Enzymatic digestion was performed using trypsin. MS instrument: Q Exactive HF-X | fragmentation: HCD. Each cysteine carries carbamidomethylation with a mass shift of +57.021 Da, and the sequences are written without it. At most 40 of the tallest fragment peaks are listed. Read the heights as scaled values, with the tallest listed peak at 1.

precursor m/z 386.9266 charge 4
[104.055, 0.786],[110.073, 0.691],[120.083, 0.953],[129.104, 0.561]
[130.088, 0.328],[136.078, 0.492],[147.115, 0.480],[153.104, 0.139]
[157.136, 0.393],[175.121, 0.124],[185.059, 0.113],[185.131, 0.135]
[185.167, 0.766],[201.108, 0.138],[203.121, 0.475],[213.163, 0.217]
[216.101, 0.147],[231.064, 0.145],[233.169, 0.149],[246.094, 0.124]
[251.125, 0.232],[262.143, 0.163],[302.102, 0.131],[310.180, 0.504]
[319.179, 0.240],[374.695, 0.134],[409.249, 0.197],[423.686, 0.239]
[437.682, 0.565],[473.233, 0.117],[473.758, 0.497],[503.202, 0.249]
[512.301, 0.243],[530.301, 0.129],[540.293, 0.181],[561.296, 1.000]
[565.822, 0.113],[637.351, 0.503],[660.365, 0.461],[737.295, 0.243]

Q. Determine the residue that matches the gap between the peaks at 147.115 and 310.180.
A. The gap comes to 163.065. The residue that fits is tyrosine (Y), residue mass 163.063.

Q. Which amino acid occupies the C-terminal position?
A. Residue: lysine (K).

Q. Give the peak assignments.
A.
- 147.115: y1
- 310.180: y2
- 409.249: y3
- 540.293: y4
- 473.233: y7 2+
- 737.295: b6
- 437.682: b7 2+
- 503.202: b8 2+
- 129.104: y1-H2O
- 130.088: y1-NH3
- 201.108: a2
- 104.055: M immonium
- 110.073: H immonium
- 136.078: Y immonium

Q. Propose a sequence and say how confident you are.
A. {"PMNCPHHMMVYK": "99%"}

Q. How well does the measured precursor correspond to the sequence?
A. The m/z should be 386.9212 in theory, so the error is +14.0 ppm.

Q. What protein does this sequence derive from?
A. Threonine--tRNA ligase (thrS, A0A2R7ZZW9, Carnobacterium divergens), residues 333 to 344 (shared; other genes: 1).

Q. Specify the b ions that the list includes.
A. b6, b7 and b8.

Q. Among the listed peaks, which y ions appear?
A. y1, y2, y3, y4 and y7.